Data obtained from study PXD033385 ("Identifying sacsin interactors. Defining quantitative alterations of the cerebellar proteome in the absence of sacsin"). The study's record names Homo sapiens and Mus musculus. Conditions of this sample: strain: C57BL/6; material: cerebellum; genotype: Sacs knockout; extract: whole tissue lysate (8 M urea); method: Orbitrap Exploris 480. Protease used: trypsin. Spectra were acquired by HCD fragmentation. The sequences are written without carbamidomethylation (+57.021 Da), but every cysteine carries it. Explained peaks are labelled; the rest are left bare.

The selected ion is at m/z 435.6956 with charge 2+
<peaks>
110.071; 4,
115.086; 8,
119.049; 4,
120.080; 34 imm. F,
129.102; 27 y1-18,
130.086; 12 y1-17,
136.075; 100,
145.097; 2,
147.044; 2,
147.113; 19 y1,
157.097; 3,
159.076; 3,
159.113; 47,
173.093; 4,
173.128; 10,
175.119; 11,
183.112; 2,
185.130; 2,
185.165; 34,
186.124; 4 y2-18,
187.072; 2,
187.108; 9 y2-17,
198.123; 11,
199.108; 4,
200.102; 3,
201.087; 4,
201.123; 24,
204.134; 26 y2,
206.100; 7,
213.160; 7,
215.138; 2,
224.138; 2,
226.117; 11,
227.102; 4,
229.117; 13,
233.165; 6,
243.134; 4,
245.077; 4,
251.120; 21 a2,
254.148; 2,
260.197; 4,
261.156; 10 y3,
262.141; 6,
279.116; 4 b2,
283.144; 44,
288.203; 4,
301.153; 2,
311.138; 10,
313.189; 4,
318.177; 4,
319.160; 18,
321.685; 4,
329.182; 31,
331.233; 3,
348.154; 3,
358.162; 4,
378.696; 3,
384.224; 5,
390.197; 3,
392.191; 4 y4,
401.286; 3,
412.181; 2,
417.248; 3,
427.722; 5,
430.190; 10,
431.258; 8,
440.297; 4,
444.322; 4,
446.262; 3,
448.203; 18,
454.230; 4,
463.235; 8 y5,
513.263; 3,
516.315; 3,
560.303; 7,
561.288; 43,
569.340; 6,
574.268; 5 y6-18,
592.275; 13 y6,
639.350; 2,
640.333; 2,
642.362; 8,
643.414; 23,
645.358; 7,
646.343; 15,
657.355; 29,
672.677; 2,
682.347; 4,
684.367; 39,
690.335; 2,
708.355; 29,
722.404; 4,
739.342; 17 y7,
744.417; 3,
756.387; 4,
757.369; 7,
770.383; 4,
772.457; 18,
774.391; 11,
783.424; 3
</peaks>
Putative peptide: MFEAMGGK
Confidence: 0.99
Precursor mass error: -1.0 ppm
Explained intensity: 20%
Bonds covered: 7 of 7
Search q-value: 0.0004
Residues whose order the peaks leave open: none
Probable second peptide in the scan: VIPELNGK/2 at m/z 435.26, with b2 213.160, y3 318.177, y4 431.258, y5 560.303, y6 657.355